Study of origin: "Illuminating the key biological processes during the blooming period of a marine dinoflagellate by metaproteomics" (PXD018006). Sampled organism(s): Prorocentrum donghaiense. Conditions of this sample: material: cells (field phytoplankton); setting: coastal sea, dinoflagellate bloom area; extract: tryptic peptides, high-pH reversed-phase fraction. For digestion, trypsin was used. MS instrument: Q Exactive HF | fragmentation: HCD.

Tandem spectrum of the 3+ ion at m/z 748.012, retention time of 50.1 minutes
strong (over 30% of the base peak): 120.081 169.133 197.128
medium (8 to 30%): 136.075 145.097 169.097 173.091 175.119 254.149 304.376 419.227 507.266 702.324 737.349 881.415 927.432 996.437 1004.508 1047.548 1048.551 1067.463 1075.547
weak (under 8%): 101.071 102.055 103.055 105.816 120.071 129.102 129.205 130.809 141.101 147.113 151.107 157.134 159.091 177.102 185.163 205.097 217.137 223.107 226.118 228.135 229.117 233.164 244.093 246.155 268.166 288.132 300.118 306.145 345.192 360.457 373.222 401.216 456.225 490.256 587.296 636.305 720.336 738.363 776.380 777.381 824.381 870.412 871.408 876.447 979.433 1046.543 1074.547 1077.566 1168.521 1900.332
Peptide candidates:
1. PVGFWDPAGFTADGSTENFAR (prob. 0.99)
Modified residues: none; Molecular formula: C102H140N26O32; Calculated monoisotopic mass: 2241.0127 Da; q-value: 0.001
Ion assignments: {"E immonium": 102.055, "F immonium": 120.081, "PA-CO internal": 141.101, "TA-CO internal": 145.097, "W immonium": 159.091, "PA internal": 169.097, "a2+": 169.133, "TA internal": 173.091, "y1+": 175.119, "GF-CO internal": 177.102, "b2+": 197.128, "GF internal": 205.097, "PAG internal": 226.118, "EN internal": 244.093, "y2+": 246.155, "b3+": 254.149, "GFT-H2O internal": 288.132, "GFT internal": 306.145, "a4+": 373.222, "b4+": 401.216, "y4+": 507.266, "b5+": 587.296, "y5+": 636.305, "b6+": 702.324, "y6-NH3+": 720.336, "y6+": 737.349, "y7+": 824.381, "b8+": 870.412, "b8+ M+1": 871.408, "y8+": 881.415, "b9+": 927.432, "y9+": 996.437, "y10+": 1067.463, "y11+": 1168.521}